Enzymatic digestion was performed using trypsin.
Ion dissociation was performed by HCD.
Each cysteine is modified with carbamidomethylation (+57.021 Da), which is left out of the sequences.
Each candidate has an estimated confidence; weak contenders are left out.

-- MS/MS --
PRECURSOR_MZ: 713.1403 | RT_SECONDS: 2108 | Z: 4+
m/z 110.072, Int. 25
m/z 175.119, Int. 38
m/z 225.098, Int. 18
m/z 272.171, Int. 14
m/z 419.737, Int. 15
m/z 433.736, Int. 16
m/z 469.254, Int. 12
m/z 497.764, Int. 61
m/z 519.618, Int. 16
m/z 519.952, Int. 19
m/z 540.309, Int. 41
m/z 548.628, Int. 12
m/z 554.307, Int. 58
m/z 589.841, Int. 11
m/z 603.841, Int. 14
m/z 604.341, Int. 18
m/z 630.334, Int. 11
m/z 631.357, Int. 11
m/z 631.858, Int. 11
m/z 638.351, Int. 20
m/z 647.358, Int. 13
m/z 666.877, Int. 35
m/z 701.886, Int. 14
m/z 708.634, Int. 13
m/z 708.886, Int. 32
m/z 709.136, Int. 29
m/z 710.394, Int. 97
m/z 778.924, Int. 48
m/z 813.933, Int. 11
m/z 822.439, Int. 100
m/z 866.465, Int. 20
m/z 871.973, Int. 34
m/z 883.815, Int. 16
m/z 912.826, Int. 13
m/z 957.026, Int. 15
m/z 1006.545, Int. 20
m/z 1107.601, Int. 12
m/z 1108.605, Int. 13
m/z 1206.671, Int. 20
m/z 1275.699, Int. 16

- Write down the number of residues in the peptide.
  26 residues.

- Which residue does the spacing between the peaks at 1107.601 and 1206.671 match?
  A difference of 99.070 is observed; it matches valine (V), residue mass 99.068.

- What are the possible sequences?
  1) LSSWRVHAGLVSHSAVRPHQGALVER	very strong

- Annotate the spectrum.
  {"822.44": "y15 2+", "710.39": "y13 2+", "497.76": "b9 2+", "554.31": "b10 2+", "778.92": "y14 2+", "175.12": "y1", "666.88": "y12 2+", "871.97": "y16 2+", "708.89": "p-NH3 4+", "709.14": "p-NH3 4+ isotope", "110.07": "imm H", "866.47": "b7", "1006.55": "y9", "638.35": "y18 3+", "1206.67": "b11", "519.95": "y14 3+ isotope", "225.10": "int. SH", "604.34": "b11 2+ isotope", "883.82": "y24 3+", "1275.70": "b12-H2O", "433.74": "b7 2+", "519.62": "y14 3+", "957.03": "y18 2+", "603.84": "b11 2+", "701.89": "y13-NH3 2+", "912.83": "y25 3+", "708.63": "p-H2O 4+", "1108.61": "b10 isotope", "647.36": "b12 2+", "469.25": "b8 2+", "1107.60": "b10", "548.63": "y15 3+", "631.86": "y11 2+ isotope", "813.93": "y15-NH3 2+", "631.36": "y11 2+", "630.33": "b5"}

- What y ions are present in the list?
  y1, y9, y11, y12, y13, y14, y15, y16, y18, y24 and y25.